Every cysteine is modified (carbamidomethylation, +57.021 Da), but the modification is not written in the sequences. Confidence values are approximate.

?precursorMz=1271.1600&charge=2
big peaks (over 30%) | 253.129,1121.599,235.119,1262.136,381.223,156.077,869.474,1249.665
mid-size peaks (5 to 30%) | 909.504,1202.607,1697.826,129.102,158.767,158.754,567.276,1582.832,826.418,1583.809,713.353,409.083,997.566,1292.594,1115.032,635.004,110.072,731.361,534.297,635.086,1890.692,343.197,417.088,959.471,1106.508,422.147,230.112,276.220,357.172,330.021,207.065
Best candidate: ELASTTQIDFWKPDSVTQIKPH
Confidence: fairly high, 90%
Mods: none | Chemical formula: C115H177N29O36 | Mass error: +5.6 ppm | Intensity explained: 63% | Backbone bonds with an ion: 8 of 21 | Precursor neutral mass: 2540.305 Da
Peak labels: {"y2": 253.129, "y10": 1121.599, "y2-H2O": 235.119, "parent-H2O++": 1262.136, "y3": 381.223, "y1": 156.077, "y8": 909.504, "y13": 1582.832, "b8-H2O": 826.418, "b7-H2O": 713.353, "b11": 1292.594, "imm H": 110.072, "b7": 731.361, "int. TQI": 343.197, "b9": 959.471, "int. TQ": 230.112}

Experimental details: Sample: Homo sapiens. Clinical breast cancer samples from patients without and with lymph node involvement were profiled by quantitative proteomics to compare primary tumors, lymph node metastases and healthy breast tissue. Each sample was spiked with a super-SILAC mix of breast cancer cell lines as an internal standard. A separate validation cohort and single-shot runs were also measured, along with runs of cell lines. Which fragmentation method? HCD.